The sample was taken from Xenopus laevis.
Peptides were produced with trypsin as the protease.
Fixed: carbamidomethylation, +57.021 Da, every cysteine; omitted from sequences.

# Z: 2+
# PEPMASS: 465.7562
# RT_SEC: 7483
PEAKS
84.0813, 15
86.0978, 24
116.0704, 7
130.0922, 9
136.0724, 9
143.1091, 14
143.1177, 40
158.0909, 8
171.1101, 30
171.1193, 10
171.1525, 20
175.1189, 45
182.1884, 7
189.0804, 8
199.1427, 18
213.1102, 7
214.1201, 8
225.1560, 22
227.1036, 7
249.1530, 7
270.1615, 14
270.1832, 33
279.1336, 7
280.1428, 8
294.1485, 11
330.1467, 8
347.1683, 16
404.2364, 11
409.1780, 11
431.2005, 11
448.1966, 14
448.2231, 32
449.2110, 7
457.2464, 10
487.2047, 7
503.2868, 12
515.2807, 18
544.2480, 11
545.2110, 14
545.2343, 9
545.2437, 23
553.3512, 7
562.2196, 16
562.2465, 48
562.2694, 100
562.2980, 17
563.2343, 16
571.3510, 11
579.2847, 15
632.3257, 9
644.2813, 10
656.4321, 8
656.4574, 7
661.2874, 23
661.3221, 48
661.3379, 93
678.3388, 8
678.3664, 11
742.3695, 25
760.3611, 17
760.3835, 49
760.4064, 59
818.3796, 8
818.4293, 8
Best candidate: GIVVNTGDR
Confidence: 99%
Modifications: none; Elemental formula: C38H67N13O14; Monoisotopic mass: 929.4930 Da; Intensity explained: 38%; Cleavages seen: 6 of 8; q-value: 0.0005; Observed mass: 929.498 Da; Residues whose order the peaks leave open: G1-I2, G7-D8
Fragment annotation: 760.3835 (y7) | 562.2465 (y5) | 661.3221 (y6) | 175.1189 (y1) | 143.1177 (a2) | 270.1832 (b3) | 448.2231 (y4) | 171.1101 (b2) | 742.3695 (y7-H2O) | 86.0978 (Imm-L/I) | 347.1683 (y3) | 544.2480 (y5-H2O) | 431.2005 (y4-NH3) | 457.2464 (precursor-NH3(2+)) | 644.2813 (y6-NH3) | 545.2343 (y5-NH3) | 158.0909 (y1-NH3) | 330.1467 (y3-NH3)